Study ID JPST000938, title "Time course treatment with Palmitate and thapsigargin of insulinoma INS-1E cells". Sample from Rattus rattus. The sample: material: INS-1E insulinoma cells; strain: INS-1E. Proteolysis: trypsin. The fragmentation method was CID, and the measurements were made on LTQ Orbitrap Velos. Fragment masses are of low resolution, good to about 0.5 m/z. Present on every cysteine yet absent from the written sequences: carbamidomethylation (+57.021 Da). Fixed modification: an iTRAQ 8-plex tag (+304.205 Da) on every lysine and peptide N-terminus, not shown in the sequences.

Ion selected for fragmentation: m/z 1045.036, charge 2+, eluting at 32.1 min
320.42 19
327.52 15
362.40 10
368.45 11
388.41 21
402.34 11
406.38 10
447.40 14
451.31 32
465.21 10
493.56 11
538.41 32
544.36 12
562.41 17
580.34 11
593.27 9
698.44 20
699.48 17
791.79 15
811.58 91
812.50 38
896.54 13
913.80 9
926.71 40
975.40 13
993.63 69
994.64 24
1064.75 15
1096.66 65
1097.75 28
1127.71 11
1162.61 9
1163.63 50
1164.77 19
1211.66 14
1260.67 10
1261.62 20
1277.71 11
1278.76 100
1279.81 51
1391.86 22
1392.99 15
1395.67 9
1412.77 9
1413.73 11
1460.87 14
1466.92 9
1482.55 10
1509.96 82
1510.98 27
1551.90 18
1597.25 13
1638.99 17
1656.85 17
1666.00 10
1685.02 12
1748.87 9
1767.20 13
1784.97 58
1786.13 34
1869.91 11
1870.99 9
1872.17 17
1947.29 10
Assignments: y1 +K at 451.31, y2 +S at 538.41, y3 +C at 698.44, y4 +I at 811.58, y5 +D at 926.71, y7 +AV at 1096.66, y8 +D at 1211.66, y10 +NS at 1412.77, y11 +P at 1509.96, b1 +T at 406.38, b2 +S at 493.56, b3 +S at 580.34, b5 +PN at 791.79, b7 +SD at 993.63, b8 +A at 1064.75, b9 +V at 1163.63, b10 +D at 1278.76, b11 +I at 1391.86, b12 +C at 1551.90, b13 +S at 1638.99, y13-H2O at 1666.00, b3-H2O at 562.41, b10-H2O at 1260.67, b10-NH3 at 1261.62, y4+i at 812.50, b7+i at 994.64, y7+i at 1097.75, b9+i at 1164.77, b10+i at 1279.81, b11+i at 1392.99, y11+i at 1510.98
Hits:
- TSSPNSDAVDICSK (prob. 99%)
Modifications: only the fixed ones
Chemical formula: C72[13C]14H145N23[15N]2O32S
Share of listed intensity explained: 67%
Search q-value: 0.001
Order not shown by the fragments: none